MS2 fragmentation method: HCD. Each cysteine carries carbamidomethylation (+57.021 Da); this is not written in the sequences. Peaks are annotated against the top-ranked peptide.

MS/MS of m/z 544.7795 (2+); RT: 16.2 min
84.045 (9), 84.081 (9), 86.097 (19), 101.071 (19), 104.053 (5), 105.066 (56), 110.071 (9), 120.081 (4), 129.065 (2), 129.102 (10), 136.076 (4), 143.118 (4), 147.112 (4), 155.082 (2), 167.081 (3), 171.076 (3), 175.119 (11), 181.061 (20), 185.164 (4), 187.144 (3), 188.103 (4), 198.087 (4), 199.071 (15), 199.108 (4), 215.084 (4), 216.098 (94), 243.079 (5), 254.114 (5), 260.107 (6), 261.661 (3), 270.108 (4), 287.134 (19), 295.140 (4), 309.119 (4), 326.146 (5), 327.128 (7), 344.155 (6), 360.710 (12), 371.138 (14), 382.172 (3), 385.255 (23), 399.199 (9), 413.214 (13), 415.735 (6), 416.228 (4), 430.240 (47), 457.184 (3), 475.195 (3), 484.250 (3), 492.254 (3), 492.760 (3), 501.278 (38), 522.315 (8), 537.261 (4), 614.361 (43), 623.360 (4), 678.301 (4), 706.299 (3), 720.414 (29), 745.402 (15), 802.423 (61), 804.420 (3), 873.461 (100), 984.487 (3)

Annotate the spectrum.
y9 = 873.461; b2 = 216.098; y8 = 802.423; y4 = 430.240; y6 = 614.361; y5 = 501.278; b3 = 287.134; Q immonium = 101.071; L/I immonium = 86.097; y7 = 745.402; b2-NH3 = 199.071; y4-NH3 = 413.214; y1 = 175.119; Q-NH3 immonium = 84.045; b4-NH3 = 327.128; int AGM = 260.107; b4 = 344.155; M immonium = 104.053; b4-H2O = 326.146; b2-H2O = 198.087; a2 = 188.103; b3-NH3 = 270.108; b5 = 475.195; y5-NH3 = 484.250; y10-NH3 = 984.487; b5-H2O = 457.184; y10-H2O(2+) iso1 = 492.760; y10-H2O(2+) = 492.254; int AG = 129.065; int PG = 155.082

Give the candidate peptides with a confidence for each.
1) SQAGMLAPGTR, probability 0.99

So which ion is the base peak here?
The ion y9 gives the peak at m/z 873.461; it corresponds to the last 9 residues (AGMLAPGTR), charge 1+.

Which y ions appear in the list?
y1, y4, y5, y6, y7, y8 and y9.

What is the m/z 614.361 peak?
The peak at m/z 614.361 is assigned to y6, which represents the last 6 residues (LAPGTR), charge 1+.

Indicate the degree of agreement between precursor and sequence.
Error 0.0 ppm vs. calculated m/z 544.7795.